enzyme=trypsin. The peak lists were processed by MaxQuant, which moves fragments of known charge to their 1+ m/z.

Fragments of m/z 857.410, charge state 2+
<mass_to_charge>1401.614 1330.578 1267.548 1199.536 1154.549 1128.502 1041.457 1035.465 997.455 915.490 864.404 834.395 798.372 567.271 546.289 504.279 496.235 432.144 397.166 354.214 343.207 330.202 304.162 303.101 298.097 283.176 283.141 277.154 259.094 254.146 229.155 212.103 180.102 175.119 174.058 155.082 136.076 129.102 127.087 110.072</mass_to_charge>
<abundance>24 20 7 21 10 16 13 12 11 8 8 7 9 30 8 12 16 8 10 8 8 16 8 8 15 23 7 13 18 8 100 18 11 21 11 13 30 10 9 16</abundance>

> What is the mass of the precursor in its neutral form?
1712.805 Da, i.e. (m/z − 1.00728) × 2.

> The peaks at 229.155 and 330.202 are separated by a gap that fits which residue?
The gap amounts to 101.047; the matching residue is threonine (T) at residue mass 101.048.

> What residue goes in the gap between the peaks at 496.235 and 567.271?
The observed gap, 71.036, agrees with the residue mass of alanine (A), 71.037.

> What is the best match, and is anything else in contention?
  HC[+57.0215]VVAPAEGGGYSVTPL (confidence 90%)

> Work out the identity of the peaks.
m/z 110.072: imm. H
m/z 136.076: imm. Y
m/z 229.155: y(2)
m/z 298.097: b(2)
m/z 330.202: y(3)
m/z 397.166: b(3)
m/z 496.235: b(4)
m/z 567.271: b(5)
m/z 864.404: b(8)
m/z 1035.465: b(11)
m/z 1267.548: b(13)-H2O

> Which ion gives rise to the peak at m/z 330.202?
The peak at m/z 330.202 is assigned to y(3), which represents the last 3 residues (TPL), charge 1+.

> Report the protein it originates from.
Uncharacterized protein LOC118261877 (LOC118261877, A0A9R0E1E9, Spodoptera frugiperda), residues 390 to 406 (shared; other genes: 1).